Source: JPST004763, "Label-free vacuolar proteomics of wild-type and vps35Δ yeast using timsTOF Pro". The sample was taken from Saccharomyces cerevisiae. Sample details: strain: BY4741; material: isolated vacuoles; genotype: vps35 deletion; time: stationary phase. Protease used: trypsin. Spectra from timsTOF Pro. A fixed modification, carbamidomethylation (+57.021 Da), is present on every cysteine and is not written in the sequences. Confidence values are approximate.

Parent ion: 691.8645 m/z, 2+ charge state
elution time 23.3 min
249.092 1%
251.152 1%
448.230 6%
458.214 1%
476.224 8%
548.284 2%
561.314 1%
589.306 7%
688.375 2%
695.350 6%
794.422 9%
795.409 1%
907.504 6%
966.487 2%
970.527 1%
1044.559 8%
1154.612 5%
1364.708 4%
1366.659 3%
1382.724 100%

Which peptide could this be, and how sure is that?
#1 [Gln->pyro-Glu]-QVQHLVFMLER (99%)

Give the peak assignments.
448.230 [a4], 458.214 [b4-H2O], 476.224 [b4], 548.284 [y4], 561.314 [a5], 589.306 [b5], 688.375 [b6], 695.350 [y5], 794.422 [y6], 907.504 [y7], 966.487 [b8], 1044.559 [y8], 1154.612 [y9-H2O], 1382.724 [precursor]

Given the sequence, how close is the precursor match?
The expected m/z is 691.8661, making the error -2.3 ppm.

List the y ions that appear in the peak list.
y4, y5, y6, y7 and y8.